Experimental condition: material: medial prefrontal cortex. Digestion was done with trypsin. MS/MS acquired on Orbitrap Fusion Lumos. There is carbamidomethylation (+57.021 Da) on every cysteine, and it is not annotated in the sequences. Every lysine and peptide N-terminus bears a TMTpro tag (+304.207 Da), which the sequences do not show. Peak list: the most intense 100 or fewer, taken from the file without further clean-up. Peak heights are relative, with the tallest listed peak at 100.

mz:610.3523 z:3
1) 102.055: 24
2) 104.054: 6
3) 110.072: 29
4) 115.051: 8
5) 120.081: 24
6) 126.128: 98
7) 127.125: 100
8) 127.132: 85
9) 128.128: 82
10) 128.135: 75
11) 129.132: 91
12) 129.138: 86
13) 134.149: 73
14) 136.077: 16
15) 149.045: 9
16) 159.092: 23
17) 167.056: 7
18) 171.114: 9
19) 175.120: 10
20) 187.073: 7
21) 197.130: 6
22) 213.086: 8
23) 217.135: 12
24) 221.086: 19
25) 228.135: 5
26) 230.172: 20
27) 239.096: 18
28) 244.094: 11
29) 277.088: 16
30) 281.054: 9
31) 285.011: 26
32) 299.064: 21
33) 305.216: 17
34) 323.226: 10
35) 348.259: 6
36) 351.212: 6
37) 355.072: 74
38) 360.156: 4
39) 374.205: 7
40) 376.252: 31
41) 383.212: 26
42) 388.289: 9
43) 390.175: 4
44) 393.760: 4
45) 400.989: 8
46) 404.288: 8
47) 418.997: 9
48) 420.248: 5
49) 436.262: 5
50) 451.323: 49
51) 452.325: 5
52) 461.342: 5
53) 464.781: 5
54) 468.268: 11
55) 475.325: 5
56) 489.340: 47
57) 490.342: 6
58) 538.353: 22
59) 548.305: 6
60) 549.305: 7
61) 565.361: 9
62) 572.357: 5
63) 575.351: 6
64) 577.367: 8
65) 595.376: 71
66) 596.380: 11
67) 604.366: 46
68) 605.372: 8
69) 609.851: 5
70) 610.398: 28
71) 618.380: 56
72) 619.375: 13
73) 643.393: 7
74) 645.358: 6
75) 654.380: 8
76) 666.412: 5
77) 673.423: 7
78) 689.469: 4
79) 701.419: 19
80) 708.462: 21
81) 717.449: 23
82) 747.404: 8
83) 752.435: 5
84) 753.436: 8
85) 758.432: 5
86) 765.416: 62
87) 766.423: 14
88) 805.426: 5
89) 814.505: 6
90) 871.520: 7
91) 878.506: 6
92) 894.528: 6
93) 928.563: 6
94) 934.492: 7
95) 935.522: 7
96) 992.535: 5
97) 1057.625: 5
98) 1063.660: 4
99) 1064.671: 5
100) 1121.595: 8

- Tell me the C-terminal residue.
  Residue: lysine (K).

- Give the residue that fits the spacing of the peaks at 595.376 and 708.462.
  Delta = 113.086; match: leucine or isoleucine (L/I) (residue mass 113.084).

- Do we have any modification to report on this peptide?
  Yes, modified as follows: oxidation on M4.

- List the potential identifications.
  AIEM[+15.9949]LGGELGSK
Certainty: high

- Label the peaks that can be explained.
  102.055: immonium E, 104.054: immonium M, 126.128: tag reporter, 127.125: tag reporter, 127.132: tag reporter, 128.128: tag reporter, 128.135: tag reporter, 129.132: tag reporter, 129.138: tag reporter, 134.149: tag reporter, 228.135: int(LGG), 244.094: int(GGE), 305.216: whole tag, 348.259: a1+, 376.252: b1+, 451.323: y1+, 452.325: y1+ M+1, 461.342: a2+, 489.340: b2+, 490.342: b2+ M+1, 538.353: y2+, 577.367: y3-H2O+, 595.376: y3+, 596.380: y3+ M+1, 618.380: b3+, 701.419: b4-CH4SO+, 708.462: y4+, 747.404: b4-H2O+, 765.416: b4+, 766.423: b4+ M+1, 814.505: b5-CH4SO+, 871.520: b6-CH4SO+, 878.506: b5+, 894.528: y6+, 935.522: b6+, 992.535: b7+, 1121.595: b8+